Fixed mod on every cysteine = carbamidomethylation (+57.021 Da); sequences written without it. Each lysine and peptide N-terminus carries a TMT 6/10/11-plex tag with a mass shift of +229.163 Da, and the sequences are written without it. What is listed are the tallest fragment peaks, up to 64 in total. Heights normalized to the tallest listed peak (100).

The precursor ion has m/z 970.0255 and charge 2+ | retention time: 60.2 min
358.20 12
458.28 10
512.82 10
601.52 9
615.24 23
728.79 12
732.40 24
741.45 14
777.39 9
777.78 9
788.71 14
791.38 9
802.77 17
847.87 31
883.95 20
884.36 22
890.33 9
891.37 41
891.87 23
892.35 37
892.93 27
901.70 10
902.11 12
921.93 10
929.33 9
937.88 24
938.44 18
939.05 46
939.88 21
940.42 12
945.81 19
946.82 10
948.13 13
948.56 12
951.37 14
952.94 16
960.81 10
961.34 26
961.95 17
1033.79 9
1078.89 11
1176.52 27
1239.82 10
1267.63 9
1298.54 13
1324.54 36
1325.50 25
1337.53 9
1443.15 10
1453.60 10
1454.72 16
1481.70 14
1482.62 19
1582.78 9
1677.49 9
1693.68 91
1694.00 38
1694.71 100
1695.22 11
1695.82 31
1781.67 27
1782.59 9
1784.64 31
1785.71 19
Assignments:
1267.63	y9
1324.54	y10 +G
1453.60	y11 +E
358.20	b1 +Q
615.24	b3 +QE
1176.52	b6 +GFK
1481.70	b9 +GTF
741.45	b9²⁺
1693.68	b11 +PD
847.87	b11²⁺
458.28	y4 or a2
791.38	a5 or y12²⁺
960.81	parent-H2O²⁺
1325.50	y10 iso1
Leading candidate: QQEGFKGTFPDAR
Estimated confidence: confident
Precursor error: -0.0 ppm; Order taken from the database: F5-K6, G7-F9, P10-D11, A12-R13

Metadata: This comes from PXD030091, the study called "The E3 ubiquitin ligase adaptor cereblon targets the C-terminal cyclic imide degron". Species in the dataset: Homo sapiens and Bos taurus. Recorded for this sample: strain: HEK293T; material: cells. Enzymatic digestion was performed using trypsin. Fragment spectra were generated by CID and measured on Orbitrap Fusion Lumos. Fragments were measured at unit resolution, so match them within 0.5 m/z.